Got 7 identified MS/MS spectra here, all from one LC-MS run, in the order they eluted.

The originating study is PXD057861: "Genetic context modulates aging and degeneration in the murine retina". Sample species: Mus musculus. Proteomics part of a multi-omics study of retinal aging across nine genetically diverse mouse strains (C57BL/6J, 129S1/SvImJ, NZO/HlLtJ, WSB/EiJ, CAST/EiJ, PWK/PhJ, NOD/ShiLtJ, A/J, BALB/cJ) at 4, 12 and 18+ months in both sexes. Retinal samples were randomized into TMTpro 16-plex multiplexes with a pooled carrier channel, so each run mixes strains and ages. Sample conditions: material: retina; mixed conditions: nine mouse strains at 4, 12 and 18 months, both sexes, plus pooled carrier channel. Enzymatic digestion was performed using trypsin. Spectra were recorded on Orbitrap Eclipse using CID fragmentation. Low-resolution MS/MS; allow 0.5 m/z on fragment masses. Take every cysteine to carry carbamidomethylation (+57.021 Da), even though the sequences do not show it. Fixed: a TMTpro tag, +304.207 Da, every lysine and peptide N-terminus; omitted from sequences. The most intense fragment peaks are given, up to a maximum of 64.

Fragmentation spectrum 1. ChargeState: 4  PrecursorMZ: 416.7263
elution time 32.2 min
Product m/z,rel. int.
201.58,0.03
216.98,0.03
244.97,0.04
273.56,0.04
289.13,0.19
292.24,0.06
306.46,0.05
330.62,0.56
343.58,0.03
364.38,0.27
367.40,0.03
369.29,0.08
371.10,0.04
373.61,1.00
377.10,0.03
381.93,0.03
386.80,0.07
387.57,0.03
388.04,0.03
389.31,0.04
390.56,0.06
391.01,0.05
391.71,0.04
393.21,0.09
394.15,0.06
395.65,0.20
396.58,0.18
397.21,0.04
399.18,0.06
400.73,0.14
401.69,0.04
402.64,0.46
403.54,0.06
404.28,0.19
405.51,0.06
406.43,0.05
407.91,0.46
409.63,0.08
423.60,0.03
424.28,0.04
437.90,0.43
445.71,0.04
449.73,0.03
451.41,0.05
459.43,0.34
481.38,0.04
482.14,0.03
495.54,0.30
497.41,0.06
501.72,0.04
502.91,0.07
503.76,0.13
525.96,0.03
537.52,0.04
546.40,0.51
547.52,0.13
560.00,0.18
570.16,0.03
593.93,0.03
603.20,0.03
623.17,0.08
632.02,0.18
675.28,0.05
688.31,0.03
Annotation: y2 = 289.13, y4 = 459.43, y5 = 546.40, y7 2+ = 395.65, b4 2+ = 437.90, b5 2+ = 495.54, b5 3+ = 330.62, b6 2+ = 560.00, b6 3+ = 373.61, b8 2+ = 632.02, y5 isotope = 547.52
Peptide: RYLHDESGLNR - 99%
Modified residues: only the fixed ones
Calculated mass: 1662.8763 Da
Error: -0.1 ppm
Matched intensity: 50%
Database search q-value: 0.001
Taxon: Mus musculus
Peptide ends: one end was not made by the enzyme

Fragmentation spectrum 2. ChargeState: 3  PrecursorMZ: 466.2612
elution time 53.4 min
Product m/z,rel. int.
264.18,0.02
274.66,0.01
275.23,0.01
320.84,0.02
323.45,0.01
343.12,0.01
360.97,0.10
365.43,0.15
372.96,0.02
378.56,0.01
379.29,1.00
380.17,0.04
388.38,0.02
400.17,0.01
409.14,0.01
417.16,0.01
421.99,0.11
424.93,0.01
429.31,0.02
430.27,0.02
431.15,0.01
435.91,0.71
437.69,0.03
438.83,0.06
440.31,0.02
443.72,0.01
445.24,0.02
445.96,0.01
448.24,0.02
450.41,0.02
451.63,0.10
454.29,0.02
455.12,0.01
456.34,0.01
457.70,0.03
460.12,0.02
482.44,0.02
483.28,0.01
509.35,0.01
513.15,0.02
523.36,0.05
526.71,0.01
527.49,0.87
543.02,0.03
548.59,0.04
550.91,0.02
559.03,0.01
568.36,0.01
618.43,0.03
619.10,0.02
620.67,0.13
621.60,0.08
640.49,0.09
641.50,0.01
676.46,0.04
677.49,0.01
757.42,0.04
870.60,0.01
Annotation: y4 = 430.27, y5 = 527.49, y5 2+ = 264.18, y6 = 640.49, b2 = 523.36, b3 = 620.67, b4 = 757.42, b4 2+ = 379.29, b5 2+ = 435.91, y6 isotope = 641.50
Peptide: SMPHLPGTPR - 99%
Modified residues: only the fixed ones
Calculated mass: 1395.7617 Da
Error: +0.0 ppm
Matched intensity: 69%
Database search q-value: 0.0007
Taxon: Mus musculus

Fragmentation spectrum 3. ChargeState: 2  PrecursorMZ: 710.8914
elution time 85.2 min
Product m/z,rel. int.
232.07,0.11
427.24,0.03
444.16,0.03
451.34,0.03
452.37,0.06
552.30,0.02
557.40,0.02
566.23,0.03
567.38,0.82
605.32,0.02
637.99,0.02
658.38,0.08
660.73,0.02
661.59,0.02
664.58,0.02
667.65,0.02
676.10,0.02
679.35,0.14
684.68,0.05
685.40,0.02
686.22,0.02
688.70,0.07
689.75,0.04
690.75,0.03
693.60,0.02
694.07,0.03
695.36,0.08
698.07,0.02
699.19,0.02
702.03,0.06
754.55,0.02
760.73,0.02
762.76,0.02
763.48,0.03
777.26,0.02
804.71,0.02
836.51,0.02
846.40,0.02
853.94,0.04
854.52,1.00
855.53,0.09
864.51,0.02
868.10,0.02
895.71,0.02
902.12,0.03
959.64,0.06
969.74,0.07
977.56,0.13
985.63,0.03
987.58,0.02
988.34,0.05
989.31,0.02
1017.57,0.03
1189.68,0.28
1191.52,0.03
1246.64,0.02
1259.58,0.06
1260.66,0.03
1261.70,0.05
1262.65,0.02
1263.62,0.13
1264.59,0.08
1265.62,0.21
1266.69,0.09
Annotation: y2 = 232.07, y4 = 444.16, y6 = 658.38, y8 = 854.52, b1 = 452.37, b2 = 567.38, b4 = 763.48, b5 = 864.51, b6 = 977.56, b8 = 1189.68, b9 = 1246.64, y4-NH3 = 427.24, b6-H2O = 959.64, parent-H2O 2+ = 702.03, y8 isotope = 855.53
Peptide: FDPVTLPDGR - 99%
Modified residues: only the fixed ones
Calculated mass: 1419.7683 Da
Error: -0.0 ppm
Matched intensity: 59%
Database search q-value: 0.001
Taxon: Mus musculus
Peptide ends: one end was not made by the enzyme

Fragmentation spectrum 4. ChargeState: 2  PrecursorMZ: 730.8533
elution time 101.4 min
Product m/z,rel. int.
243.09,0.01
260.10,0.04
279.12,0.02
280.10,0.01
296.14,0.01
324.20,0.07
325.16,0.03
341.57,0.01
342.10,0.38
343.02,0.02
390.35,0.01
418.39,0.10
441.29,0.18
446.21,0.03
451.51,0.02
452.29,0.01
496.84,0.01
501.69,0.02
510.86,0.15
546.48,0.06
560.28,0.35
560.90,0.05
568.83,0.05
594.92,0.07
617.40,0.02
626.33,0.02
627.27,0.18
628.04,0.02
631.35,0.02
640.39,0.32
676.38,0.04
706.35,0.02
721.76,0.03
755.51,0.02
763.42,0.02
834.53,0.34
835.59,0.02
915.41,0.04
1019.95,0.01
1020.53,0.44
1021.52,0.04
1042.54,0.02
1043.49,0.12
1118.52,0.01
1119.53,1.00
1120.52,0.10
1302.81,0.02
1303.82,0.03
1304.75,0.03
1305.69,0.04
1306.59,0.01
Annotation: y2 = 342.10, y3 = 441.29, y4 = 627.27, y7 = 915.41, y8 = 1043.49, b1 = 418.39, b2 = 546.48, b3 = 706.35, b5 = 834.53, b6 = 1020.53, b7 = 1119.53, y2-H2O = 324.20, a1 = 390.35, b5 isotope = 835.59, b6 isotope = 1021.52, b7 isotope = 1120.52
Peptide: IQCGAWVCY - 99%
Modified residues: only the fixed ones
Calculated mass: 1459.6913 Da
Error: +0.5 ppm
Matched intensity: 66%
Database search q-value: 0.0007
Peptide ends: one end was not made by the enzyme

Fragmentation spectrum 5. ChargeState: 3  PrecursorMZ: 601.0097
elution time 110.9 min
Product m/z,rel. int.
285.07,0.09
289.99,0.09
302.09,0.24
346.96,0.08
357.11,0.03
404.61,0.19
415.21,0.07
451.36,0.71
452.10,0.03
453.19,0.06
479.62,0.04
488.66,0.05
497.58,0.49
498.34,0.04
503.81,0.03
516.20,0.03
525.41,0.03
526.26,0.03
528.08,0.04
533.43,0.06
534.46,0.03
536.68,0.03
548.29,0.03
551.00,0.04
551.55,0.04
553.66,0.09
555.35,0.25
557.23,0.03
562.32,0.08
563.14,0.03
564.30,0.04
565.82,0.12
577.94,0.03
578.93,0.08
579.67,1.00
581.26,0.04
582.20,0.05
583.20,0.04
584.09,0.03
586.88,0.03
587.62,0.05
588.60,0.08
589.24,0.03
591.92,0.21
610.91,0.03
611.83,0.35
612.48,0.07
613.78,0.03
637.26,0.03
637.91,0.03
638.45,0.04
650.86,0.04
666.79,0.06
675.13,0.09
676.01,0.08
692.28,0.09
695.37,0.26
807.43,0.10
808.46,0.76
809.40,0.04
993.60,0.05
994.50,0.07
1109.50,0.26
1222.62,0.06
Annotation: y1 = 451.36, y3 = 692.28, y4 = 807.43, y5 = 993.60, y6 2+ = 553.66, b3 = 548.29, b4 = 695.37, b5 = 808.46, b5 2+ = 404.61, b6 = 994.50, b7 = 1109.50, b7 2+ = 555.35, b8 = 1222.62, b8 2+ = 611.83, y2-NH3 = 562.32, y5 2+ or b6 2+ = 497.58, y2-NH3 isotope = 563.14, b5 isotope = 809.40
Peptide: N(deam)GAFIWDIQK - 98%
Modified residues: deamidation on N1
Calculated mass: 1800.0067 Da
Error: +0.3 ppm
Matched intensity: 53%
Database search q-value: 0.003
Taxon: Mus musculus

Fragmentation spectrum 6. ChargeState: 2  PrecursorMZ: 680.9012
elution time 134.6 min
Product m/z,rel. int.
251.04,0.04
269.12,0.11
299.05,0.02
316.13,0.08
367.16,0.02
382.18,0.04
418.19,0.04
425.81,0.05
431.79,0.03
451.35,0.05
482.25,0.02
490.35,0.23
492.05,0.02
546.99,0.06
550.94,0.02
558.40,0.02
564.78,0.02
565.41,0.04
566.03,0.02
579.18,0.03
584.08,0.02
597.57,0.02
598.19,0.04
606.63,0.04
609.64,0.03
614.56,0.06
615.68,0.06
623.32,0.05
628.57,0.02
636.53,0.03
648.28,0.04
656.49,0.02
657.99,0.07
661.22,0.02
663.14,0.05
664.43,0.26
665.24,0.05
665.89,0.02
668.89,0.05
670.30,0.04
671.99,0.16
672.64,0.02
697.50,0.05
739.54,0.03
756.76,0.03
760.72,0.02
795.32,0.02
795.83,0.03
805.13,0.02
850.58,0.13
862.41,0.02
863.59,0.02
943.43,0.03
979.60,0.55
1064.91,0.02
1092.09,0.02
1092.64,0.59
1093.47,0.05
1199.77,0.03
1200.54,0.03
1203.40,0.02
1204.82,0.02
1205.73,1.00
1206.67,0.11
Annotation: y2 = 269.12, y3 = 382.18, y5 = 697.50, y7 = 943.43, b2 = 565.41, b3 = 664.43, b4 = 850.58, b5 = 979.60, b6 = 1092.64, b7 = 1205.73, a3 = 636.53, parent-H2O 2+ = 671.99, b3 isotope = 665.24, b6 isotope = 1093.47, b7 isotope = 1206.67
Peptide: LFVWEILH - 99%
Modified residues: only the fixed ones
Calculated mass: 1359.7875 Da
Error: +0.2 ppm
Matched intensity: 64%
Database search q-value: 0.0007
Taxon: Mus musculus
Peptide ends: one end was not made by the enzyme

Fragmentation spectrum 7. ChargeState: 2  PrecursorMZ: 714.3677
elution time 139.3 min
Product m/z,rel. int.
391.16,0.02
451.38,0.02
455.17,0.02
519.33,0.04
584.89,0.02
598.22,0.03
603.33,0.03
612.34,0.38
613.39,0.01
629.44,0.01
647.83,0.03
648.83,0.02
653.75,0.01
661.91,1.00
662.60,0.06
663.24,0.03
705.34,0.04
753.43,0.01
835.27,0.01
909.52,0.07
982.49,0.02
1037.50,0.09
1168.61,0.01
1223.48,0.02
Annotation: y3 = 391.16, y4 = 519.33, b3 = 753.43, b5 = 909.52, b6 = 1037.50, b7 = 1223.48, parent-H2O 2+ = 705.34
Peptide: DWFGVQWVS - 90%
Modified residues: only the fixed ones
Calculated mass: 1426.7206 Da
Error: +0.2 ppm
Matched intensity: 14%
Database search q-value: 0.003
Taxon: Mus musculus
Peptide ends: one end was not made by the enzyme